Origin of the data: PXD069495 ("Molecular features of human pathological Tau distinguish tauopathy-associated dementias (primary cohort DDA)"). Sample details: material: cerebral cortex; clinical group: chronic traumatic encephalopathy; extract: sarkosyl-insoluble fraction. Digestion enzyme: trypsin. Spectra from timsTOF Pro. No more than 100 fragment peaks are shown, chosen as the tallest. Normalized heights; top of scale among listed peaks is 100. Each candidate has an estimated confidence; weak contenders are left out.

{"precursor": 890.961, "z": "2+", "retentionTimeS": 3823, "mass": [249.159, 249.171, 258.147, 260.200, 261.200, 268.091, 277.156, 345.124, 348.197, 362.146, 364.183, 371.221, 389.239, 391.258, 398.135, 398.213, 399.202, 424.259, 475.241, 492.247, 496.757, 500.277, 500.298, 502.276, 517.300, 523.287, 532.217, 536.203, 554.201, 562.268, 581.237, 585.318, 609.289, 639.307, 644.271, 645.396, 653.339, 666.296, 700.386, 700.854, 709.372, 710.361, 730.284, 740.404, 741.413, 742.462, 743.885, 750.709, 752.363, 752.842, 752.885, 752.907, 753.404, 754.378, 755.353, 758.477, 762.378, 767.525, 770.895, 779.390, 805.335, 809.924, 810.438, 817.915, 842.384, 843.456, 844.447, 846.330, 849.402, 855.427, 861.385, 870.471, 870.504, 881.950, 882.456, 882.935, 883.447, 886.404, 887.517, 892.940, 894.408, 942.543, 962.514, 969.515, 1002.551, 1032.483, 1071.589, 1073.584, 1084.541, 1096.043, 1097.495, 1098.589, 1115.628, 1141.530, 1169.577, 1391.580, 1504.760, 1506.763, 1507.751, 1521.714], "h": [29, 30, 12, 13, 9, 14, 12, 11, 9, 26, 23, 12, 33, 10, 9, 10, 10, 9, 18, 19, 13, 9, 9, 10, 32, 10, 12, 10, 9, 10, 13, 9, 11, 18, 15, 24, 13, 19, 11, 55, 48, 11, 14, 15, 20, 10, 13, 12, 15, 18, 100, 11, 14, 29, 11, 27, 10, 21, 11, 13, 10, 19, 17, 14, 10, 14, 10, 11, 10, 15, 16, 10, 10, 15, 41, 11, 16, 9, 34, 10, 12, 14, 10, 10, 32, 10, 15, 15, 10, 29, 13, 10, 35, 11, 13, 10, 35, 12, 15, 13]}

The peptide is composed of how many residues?
Its length is 14 residues.

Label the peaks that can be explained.
752.89 -> y12++ | 700.85 -> y11-NH3++ | 709.37 -> y11++ | 882.46 -> precursor-NH3++ | 1115.63 -> y9 | 1504.76 -> y12 | 887.52 -> y7 | 389.24 -> y3 | 517.30 -> y4 | 1002.55 -> y8 | 249.16 -> a2 | 758.48 -> y6 | 645.40 -> y5 | 364.18 -> b3 | 492.25 -> b4 | 666.30 -> b5 | 752.84 -> b12-NH3++ | 752.36 -> b12-H2O++ | 881.95 -> precursor-H2O++ | 817.92 -> b13++ | 743.89 -> y12-H2O++ | 260.20 -> y2 | 1521.71 -> b12 | 779.39 -> b6 | 277.16 -> b2 | 894.41 -> b7 | 870.50 -> y7-NH3 | 1098.59 -> y9-NH3 | 500.28 -> y4-NH3

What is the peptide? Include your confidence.
YISQC[Propionamide]IDEIKQELK (prob. 99%)